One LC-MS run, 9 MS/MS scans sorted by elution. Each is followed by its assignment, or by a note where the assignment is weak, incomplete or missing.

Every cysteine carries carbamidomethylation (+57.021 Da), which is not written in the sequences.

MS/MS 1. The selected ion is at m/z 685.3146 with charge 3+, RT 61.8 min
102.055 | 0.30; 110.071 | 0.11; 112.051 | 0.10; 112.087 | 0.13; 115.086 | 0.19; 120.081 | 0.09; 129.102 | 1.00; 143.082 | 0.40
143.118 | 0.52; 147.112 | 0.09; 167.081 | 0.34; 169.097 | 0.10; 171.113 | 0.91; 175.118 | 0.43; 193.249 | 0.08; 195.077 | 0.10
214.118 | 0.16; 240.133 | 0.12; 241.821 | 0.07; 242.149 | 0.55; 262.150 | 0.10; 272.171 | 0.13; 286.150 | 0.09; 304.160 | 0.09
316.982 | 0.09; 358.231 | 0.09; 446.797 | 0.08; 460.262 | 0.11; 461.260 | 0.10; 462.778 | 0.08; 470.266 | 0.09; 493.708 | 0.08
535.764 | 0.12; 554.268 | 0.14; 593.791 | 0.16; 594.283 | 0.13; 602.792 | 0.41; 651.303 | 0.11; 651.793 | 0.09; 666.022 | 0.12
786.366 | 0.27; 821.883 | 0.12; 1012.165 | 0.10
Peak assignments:
| m/z | ion |
|---|---|
| 175.118 | y1 +R |
| 304.160 | y2 +E |
| 460.262 | y3 +R |
| 554.268 | y10^2 |
| 602.792 | y11^2 +P |
| 171.113 | b2 +VA |
| 242.149 | b3 +A |
| 286.150 | y2-H2O |
| 593.791 | y11-H2O^2 |
| 594.283 | y11-NH3^2 |
| 786.366 | y16-H3PO4^2 |
| 821.883 | y17-H3PO4^2 |
| 143.118 | a2 |
| 115.086 | internal-AA-CO |
| 143.082 | internal-AA |
| 214.118 | internal-AAA |
| 102.055 | Imm-E |
| 110.071 | Imm-H |
| 112.087 | Imm-R-NH3 |
Top hit: VAAAAGSGPS(+79.97)PPGSPGHDRER selected as M+1
Assignment confidence: possible, 45%
Other possibilities: VAAAAGS(+79.97)GPSPPGSPGHDRER selected as M+1 - possible, 40%
Positional isomers that this scan does not fully resolve.

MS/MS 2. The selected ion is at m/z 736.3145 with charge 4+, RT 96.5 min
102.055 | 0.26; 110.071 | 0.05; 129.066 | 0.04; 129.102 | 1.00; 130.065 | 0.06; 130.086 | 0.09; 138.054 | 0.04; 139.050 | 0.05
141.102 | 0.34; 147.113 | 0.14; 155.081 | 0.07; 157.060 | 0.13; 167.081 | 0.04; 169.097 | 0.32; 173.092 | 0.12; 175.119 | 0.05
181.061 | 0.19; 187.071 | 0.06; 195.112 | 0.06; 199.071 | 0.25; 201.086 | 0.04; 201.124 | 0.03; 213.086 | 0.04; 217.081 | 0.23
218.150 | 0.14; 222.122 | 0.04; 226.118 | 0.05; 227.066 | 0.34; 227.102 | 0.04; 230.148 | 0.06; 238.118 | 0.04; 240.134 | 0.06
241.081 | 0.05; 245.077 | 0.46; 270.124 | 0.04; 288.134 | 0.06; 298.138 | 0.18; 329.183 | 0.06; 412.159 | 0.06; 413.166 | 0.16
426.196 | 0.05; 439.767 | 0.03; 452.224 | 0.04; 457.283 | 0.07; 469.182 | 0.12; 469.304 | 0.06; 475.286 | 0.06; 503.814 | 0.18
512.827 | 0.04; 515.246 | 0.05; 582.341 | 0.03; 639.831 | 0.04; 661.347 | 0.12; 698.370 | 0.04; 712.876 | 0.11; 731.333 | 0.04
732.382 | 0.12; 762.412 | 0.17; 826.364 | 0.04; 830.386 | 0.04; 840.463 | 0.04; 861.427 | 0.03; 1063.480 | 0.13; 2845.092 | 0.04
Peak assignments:
| m/z | ion |
|---|---|
| 147.113 | y1 +K |
| 218.150 | y2 +A |
| 475.286 | y4 +KE |
| 661.347 | y6 +GE |
| 732.382 | y7 +A |
| 861.427 | y8 +E |
| 1063.480 | y10 +SD |
| 245.077 | b2 +ED |
| 826.364 | b8 |
| 129.102 | y1-H2O |
| 130.086 | y1-NH3 |
| 201.124 | y2-NH3 |
| 329.183 | y3-H2O |
| 457.283 | y4-H2O |
| 227.066 | b2-H2O |
| 102.055 | a1 |
| 217.081 | a2 |
| 298.138 | internal-PAE |
Top hit: EDLPAENGETKTEES(+79.97)PASDEAGEKEAK selected as M+1
Assignment confidence: possible, 45%
Other possibilities: EDLPAEN(+0.98)GET(+79.97)KTEESPASDEAGEKEAK - unlikely, 35%; EDLPAENGET(+79.97)KTEESPASDEAGEKEAK selected as M+1 - unlikely, 5%; something else - unlikely, 15%

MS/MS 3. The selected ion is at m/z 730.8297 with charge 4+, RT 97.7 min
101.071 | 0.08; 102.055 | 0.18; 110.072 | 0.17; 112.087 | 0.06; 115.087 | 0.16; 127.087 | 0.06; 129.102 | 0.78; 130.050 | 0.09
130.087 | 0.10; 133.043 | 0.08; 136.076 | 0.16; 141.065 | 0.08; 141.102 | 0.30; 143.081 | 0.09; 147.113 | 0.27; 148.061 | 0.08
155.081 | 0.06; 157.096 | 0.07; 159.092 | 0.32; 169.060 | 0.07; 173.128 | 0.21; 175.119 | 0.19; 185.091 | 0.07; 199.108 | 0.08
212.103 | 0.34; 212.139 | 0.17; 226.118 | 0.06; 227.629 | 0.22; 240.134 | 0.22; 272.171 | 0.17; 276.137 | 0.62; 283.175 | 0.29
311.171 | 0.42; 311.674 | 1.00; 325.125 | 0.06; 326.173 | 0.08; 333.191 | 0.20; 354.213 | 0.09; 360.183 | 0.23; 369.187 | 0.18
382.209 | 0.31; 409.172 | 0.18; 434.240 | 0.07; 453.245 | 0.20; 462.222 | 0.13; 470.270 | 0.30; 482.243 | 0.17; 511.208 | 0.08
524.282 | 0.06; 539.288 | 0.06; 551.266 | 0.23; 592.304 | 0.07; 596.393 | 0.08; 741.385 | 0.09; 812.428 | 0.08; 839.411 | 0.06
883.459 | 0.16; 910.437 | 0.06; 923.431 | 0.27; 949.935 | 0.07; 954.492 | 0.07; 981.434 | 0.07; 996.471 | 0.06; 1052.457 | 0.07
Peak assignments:
| m/z | ion |
|---|---|
| 147.113 | y1 +K |
| 333.191 | y2 +W |
| 434.240 | y3 +T |
| 592.304 | y5 +SA |
| 949.935 | y18^2 |
| 482.243 | b4 |
| 325.125 | b5^2 +S(+79.97) |
| 511.208 | b9^2 |
| 129.102 | y1-H2O |
| 130.087 | y1-NH3 |
| 551.266 | b5-H3PO4 |
| 276.137 | b5-H3PO4^2 |
| 369.187 | b7-H3PO4^2 |
| 409.172 | b7-H2O^2 |
| 923.431 | b9-H3PO4 |
| 462.222 | b9-H3PO4^2 |
| 212.103 | internal-GPG |
| 101.071 | Imm-Q |
| 102.055 | Imm-E |
| 110.072 | Imm-H |
| 112.087 | Imm-R-NH3 |
| 133.043 | Imm-C(cam) |
| 159.092 | Imm-W |
Top hit: SRTHS(+79.97)VSADPSCRPGPGSQGPESATWK selected as M+1
Assignment confidence: likely, 70%
Other possibilities: S(+79.97)RTHSVSADPSCRPGPGSQGPESATWK selected as M+1 - unlikely, 10%; something else - unlikely, 20%
Positional isomers that this scan does not fully resolve.

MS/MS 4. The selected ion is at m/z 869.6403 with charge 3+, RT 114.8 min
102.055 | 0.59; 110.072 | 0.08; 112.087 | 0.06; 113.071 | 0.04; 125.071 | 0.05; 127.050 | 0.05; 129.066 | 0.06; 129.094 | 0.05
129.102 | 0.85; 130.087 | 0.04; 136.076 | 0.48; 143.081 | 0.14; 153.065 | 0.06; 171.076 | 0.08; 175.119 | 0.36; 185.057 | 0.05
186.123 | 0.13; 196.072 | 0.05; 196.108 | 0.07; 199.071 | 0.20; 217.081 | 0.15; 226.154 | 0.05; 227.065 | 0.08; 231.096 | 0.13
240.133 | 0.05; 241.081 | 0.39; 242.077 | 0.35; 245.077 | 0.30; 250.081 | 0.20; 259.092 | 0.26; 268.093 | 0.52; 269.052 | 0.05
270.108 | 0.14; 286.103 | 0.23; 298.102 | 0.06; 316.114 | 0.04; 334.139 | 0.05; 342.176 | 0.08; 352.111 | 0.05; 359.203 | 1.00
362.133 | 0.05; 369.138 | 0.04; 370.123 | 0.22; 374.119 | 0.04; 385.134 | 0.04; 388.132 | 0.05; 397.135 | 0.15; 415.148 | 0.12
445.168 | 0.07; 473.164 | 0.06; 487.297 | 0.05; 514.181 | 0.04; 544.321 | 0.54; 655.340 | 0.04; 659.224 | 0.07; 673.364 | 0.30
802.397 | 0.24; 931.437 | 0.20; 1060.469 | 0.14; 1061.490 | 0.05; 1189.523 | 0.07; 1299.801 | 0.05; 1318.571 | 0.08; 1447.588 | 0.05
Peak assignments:
| m/z | ion |
|---|---|
| 175.119 | y1 +R |
| 359.203 | y3 +PS |
| 487.297 | y4 +K |
| 544.321 | y5 +G |
| 673.364 | y6 +E |
| 802.397 | y7 +E |
| 931.437 | y8 +E |
| 1189.523 | y10 +EE |
| 1318.571 | y11 +E |
| 269.052 | b2 +S(+79.97)T |
| 342.176 | y3-NH3 |
| 655.340 | y6-H2O |
| 171.076 | b2-H3PO4 |
| 286.103 | b3-H3PO4 |
| 415.148 | b4-H3PO4 |
| 298.102 | internal-EAD-H2O |
| 316.114 | internal-EAD |
| 370.123 | internal-EEE-H2O |
| 374.119 | internal-DEE |
| 388.132 | internal-EEE |
| 102.055 | Imm-E |
| 112.087 | Imm-R-NH3 |
| 136.076 | Imm-Y |
Top hit: S(+79.97)TDEYS(+79.97)EADEEEEEEEGKPSR selected as M+2
Assignment confidence: possible, 40%
Other possibilities: ST(+79.97)DEYS(+79.97)EADEEEEEEEGKPSR selected as M+2 - unlikely, 30%; S(+79.97)TDEY(+79.97)SEADEEEEEEEGKPSR selected as M+2 - unlikely, 20%; ST(+79.97)DEY(+79.97)SEADEEEEEEEGKPSR selected as M+2 - unlikely, 10%
Positional isomers that this scan does not fully resolve.

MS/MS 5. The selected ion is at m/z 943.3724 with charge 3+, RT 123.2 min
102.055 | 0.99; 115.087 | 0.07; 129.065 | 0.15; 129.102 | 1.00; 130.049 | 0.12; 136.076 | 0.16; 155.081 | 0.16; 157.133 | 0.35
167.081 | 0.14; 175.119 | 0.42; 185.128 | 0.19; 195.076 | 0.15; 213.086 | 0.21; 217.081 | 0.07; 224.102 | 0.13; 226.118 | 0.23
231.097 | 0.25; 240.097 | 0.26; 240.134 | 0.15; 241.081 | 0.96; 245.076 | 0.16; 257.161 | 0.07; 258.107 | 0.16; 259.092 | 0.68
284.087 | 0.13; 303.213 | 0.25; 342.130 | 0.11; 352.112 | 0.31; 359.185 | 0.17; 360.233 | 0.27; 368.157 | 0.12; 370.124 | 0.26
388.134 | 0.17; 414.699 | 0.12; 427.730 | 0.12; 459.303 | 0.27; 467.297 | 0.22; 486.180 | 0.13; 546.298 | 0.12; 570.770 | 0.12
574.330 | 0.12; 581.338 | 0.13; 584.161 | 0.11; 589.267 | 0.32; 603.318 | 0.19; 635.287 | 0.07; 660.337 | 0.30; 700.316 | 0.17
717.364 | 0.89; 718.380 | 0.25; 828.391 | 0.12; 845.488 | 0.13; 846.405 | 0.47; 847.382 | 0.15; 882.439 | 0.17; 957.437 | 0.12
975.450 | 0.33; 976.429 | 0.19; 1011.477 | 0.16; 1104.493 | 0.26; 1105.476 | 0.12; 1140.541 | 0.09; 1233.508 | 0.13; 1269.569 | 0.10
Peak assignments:
| m/z | ion |
|---|---|
| 303.213 | y2 +RK |
| 546.298 | y5 +GGE |
| 603.318 | y6 +G |
| 660.337 | y7 +G |
| 717.364 | y8 +G |
| 359.185 | y8^2 |
| 846.405 | y9 +E |
| 975.450 | y10 +E |
| 1104.493 | y11 +E |
| 257.161 | b3 +KAG |
| 467.297 | b5 +PL |
| 581.338 | b7 +GG |
| 129.102 | y1-H2O |
| 828.391 | y9-H2O |
| 414.699 | y9-H2O^2 |
| 957.437 | y10-H2O |
| 240.134 | b3-NH3 |
| 226.118 | internal-AGP |
| 370.124 | internal-EEE-H2O |
| 388.134 | internal-EEE |
| 102.055 | Imm-E |
| 136.076 | Imm-Y |
Top hit: KAGPLGGS(+79.97)SY(+79.97)EEEEEEEEGGGGGERK selected as M+1
Assignment confidence: unlikely, 35%
Other possibilities: KAGPLGGS(+79.97)S(+79.97)YEEEEEEEEGGGGGERK selected as M+1 - unlikely, 30%; KAGPLGGSS(+79.97)Y(+79.97)EEEEEEEEGGGGGERK selected as M+1 - unlikely, 25%
Positional isomers that this scan does not fully resolve.

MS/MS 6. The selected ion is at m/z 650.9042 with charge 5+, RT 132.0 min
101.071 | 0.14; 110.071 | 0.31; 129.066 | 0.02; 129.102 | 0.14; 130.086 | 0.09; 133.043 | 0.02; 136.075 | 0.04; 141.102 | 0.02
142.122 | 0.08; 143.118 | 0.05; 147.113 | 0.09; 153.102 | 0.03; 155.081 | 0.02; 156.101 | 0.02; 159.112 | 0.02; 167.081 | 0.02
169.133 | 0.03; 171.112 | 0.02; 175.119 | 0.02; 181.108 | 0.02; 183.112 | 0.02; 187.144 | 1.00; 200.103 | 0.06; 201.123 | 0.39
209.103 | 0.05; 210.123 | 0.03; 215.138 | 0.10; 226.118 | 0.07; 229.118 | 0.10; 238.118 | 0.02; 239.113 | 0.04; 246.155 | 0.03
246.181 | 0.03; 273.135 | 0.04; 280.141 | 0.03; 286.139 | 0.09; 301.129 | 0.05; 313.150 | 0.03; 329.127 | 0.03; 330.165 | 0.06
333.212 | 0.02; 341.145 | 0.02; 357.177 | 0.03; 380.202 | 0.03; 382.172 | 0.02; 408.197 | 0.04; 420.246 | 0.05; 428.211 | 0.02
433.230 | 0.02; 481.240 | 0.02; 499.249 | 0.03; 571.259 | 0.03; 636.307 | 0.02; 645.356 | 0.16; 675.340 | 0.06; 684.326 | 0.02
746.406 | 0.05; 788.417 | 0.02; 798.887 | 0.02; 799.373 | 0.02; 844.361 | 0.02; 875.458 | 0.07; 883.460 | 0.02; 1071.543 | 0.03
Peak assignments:
| m/z | ion |
|---|---|
| 147.113 | y1 +K |
| 246.181 | y2 +V |
| 333.212 | y3 +S |
| 420.246 | y4 +S |
| 645.356 | y6 +PQ |
| 746.406 | y7 +T |
| 883.460 | y8 +H |
| 1071.543 | y10 +ST |
| 798.887 | y15^2 |
| 215.138 | b2 +TI |
| 330.165 | b3 +D |
| 129.102 | y1-H2O |
| 130.086 | y1-NH3 |
| 433.230 | y8-H2O^2 |
| 684.326 | y13-NH3^2 |
| 187.144 | a2 |
| 129.066 | internal-GA |
| 143.118 | internal-LG-CO |
| 171.112 | internal-LG |
| 181.108 | internal-AH-CO |
| 200.103 | internal-GAA |
| 201.123 | internal-ID-CO |
| 209.103 | internal-AH |
| 226.118 | internal-PQ |
| 229.118 | internal-ID |
| 239.113 | internal-TH |
| 273.135 | internal-HY-CO |
| 280.141 | internal-AAH |
| 286.139 | internal-DLG |
| 301.129 | internal-HY |
| 313.150 | internal-PQS |
| 341.145 | internal-PDQ |
| 357.177 | internal-DLGA |
| 499.249 | internal-PQSSV |
| 101.071 | Imm-Q |
| 110.071 | Imm-H |
| 136.075 | Imm-Y |
Top hit: TIDLGAAAHYTGDKAS(+79.97)PDQNASTHTPQSSVK selected as M+2
Assignment confidence: likely, 70%
Other possibilities: TIDLGAAAHY(+79.97)TGDKASPDQNASTHTPQSSVK selected as M+2 - unlikely, 10%; TIDLGAAAHYT(+79.97)GDKASPDQNASTHTPQSSVK selected as M+2 - unlikely, 10%
Positional isomers that this scan does not fully resolve.

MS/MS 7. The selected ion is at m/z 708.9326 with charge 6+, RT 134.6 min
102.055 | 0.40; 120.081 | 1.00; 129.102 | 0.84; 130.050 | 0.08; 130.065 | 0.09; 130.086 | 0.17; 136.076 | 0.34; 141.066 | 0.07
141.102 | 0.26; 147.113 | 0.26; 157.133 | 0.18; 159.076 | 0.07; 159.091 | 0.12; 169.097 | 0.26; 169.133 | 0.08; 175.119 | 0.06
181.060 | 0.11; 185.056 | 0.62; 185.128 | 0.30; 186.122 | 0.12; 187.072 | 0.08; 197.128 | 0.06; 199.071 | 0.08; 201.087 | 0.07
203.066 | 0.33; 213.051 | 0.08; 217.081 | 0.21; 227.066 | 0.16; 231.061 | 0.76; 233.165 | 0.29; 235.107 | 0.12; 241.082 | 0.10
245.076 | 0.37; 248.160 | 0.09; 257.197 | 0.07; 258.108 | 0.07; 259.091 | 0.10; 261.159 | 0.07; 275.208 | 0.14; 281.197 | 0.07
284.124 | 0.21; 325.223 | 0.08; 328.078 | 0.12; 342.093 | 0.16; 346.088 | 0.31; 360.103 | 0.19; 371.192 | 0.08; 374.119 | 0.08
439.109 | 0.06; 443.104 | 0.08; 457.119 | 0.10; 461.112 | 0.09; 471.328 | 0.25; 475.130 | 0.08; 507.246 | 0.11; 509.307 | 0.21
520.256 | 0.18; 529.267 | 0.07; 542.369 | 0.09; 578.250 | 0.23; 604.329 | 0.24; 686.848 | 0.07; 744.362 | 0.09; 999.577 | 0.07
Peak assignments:
| m/z | ion |
|---|---|
| 147.113 | y1 +K |
| 275.208 | y2 +K |
| 471.328 | y4 +PV |
| 542.369 | y5 +A |
| 999.577 | y9 |
| 686.848 | y12^2 +DEE |
| 744.362 | y13^2 +D |
| 185.128 | b2 +LA |
| 371.192 | b4 +AD |
| 129.102 | y1-H2O |
| 130.086 | y1-NH3 |
| 257.197 | y2-H2O |
| 157.133 | a2 |
| 258.108 | internal-AAD |
| 325.223 | internal-PVK |
| 342.093 | internal-DED-H2O |
| 346.088 | internal-DDD |
| 360.103 | internal-DED |
| 374.119 | internal-DEE |
| 461.112 | internal-DDDD |
| 475.130 | internal-DEDD |
| 102.055 | Imm-E |
| 120.081 | Imm-F |
Top hit: LAADEDDDDDDEEDDDEDDDDDDFDDEEAEEKAPVKK selected as M+2
Assignment confidence: probable, 90%
Other possibilities: n/a

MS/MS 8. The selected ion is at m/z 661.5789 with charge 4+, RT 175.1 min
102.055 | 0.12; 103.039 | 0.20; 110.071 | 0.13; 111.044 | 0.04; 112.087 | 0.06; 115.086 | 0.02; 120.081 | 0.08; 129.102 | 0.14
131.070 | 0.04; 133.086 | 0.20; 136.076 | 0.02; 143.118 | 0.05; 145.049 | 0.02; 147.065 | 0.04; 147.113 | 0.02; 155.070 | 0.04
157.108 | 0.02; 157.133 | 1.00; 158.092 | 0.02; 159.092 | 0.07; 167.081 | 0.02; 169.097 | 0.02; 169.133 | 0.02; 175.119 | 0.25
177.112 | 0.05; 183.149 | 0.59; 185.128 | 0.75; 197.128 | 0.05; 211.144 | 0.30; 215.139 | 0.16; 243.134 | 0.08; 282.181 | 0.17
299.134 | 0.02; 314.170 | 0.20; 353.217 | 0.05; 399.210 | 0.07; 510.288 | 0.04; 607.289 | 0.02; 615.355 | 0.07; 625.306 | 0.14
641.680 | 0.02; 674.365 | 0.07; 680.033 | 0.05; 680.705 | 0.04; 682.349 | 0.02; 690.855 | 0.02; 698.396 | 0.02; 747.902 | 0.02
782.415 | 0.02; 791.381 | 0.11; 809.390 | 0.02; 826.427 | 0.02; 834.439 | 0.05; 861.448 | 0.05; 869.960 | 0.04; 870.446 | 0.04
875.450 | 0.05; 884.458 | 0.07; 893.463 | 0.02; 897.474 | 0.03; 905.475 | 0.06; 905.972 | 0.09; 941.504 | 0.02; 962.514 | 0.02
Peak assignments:
| m/z | ion |
|---|---|
| 175.119 | y1 +R |
| 399.210 | y3 +SH |
| 625.306 | y5 +PE |
| 185.128 | b2 +AL |
| 314.170 | b3 +E |
| 157.108 | y1-H2O |
| 158.092 | y1-NH3 |
| 607.289 | y5-H2O |
| 791.381 | y7-H3PO4 |
| 157.133 | a2 |
| 183.149 | internal-LP-CO |
| 211.144 | internal-LP |
| 215.139 | internal-LE-CO |
| 243.134 | internal-LE |
| 282.181 | internal-PLA |
| 353.217 | internal-PLAA |
| 102.055 | Imm-E |
| 110.071 | Imm-H |
| 112.087 | Imm-R-NH3 |
Top hit: ALELPLAASSIPRPRT(+79.97)PS(+79.97)PESHR selected as M+1
Assignment confidence: unlikely, 20%
Other possibilities: ALELPLAAS(+79.97)SIPRPRTPS(+79.97)PESHR selected as M+1 - unlikely, 15%; ALELPLAASS(+79.97)IPRPRTPS(+79.97)PESHR selected as M+1 - unlikely, 15%; ALELPLAAS(+79.97)SIPRPRT(+79.97)PSPESHR selected as M+1 - unlikely, 10%; something else - possible, 40%
Positional isomers that this scan does not fully resolve.

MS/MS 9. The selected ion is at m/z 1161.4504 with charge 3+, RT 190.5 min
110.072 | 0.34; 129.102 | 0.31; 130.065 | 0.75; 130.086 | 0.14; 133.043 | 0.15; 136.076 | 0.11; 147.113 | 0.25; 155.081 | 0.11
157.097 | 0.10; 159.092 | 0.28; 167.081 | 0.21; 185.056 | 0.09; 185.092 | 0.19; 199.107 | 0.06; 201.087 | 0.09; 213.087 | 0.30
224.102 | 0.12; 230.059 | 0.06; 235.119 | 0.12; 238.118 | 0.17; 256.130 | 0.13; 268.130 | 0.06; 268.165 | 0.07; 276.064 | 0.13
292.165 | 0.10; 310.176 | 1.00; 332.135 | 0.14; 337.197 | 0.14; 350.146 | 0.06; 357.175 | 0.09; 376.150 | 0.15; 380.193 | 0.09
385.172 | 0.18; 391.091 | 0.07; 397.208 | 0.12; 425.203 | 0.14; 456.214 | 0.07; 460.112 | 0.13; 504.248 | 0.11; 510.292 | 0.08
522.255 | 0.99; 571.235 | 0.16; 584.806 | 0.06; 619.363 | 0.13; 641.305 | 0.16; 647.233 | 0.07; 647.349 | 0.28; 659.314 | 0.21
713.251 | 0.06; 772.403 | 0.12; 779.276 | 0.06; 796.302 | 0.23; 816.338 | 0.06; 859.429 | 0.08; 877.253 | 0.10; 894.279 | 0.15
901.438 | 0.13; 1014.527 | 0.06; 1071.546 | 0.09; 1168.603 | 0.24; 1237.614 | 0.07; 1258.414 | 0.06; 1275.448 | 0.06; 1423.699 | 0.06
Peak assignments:
| m/z | ion |
|---|---|
| 147.113 | y1 +K |
| 310.176 | y2 +Y |
| 425.203 | y3 +D |
| 522.255 | y4 +P |
| 659.314 | y5 +H |
| 772.403 | y6 +L |
| 901.438 | y7 +E |
| 1014.527 | y8 +L |
| 1071.546 | y9 +G |
| 1168.603 | y10 +P |
| 584.806 | y10^2 |
| 276.064 | b2 +CD |
| 391.091 | b3 +D |
| 129.102 | y1-H2O |
| 130.086 | y1-NH3 |
| 292.165 | y2-H2O |
| 504.248 | y4-H2O |
| 641.305 | y5-H2O |
| 1237.614 | y11-H3PO4 |
| 1423.699 | y12-H3PO4 |
| 460.112 | b4-H3PO4 |
| 894.279 | b7-H3PO4 |
| 647.233 | b11-H3PO4^2 |
| 133.043 | a1 |
| 155.081 | internal-PG |
| 157.097 | internal-PS-CO |
| 167.081 | internal-PS-H2O |
| 185.092 | internal-PS |
| 199.107 | internal-TP |
| 201.087 | internal-AE |
| 213.087 | internal-PD |
| 235.119 | internal-HP |
| 238.118 | internal-PSA-H2O |
| 256.130 | internal-PSA |
| 268.165 | internal-PGL |
| 350.146 | internal-HPD |
| 357.175 | internal-TPSA |
| 376.150 | internal-PDY |
| 380.193 | internal-ELH |
| 385.172 | internal-PSAE |
| 397.208 | internal-PGLE |
| 510.292 | internal-PGLEL |
| 571.235 | internal-PSAEAD |
| 647.349 | internal-PGLELH |
| 110.072 | Imm-H |
| 136.076 | Imm-Y |
| 159.092 | Imm-W |
Top hit: CDDS(+79.97)PRT(+79.97)PSNTPSAEADWS(+79.97)PGLELHPDYK
Assignment confidence: likely, 65%
Other possibilities: CDDS(+79.97)PRTPSNT(+79.97)PSAEADWS(+79.97)PGLELHPDYK - unlikely, 20%; CDDS(+79.97)PRTPS(+79.97)NTPSAEADWS(+79.97)PGLELHPDYK - unlikely, 5%
Positional isomers that this scan does not fully resolve.

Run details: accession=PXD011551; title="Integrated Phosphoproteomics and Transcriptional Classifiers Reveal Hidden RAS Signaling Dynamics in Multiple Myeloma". Origin (species): Homo sapiens. The sample: health: multiple myeloma; strain: MM.1S; extract: phosphopeptide enrichment (Fe3+-IMAC). Protease for the digest: trypsin. Acquired on Q Exactive Plus with HCD.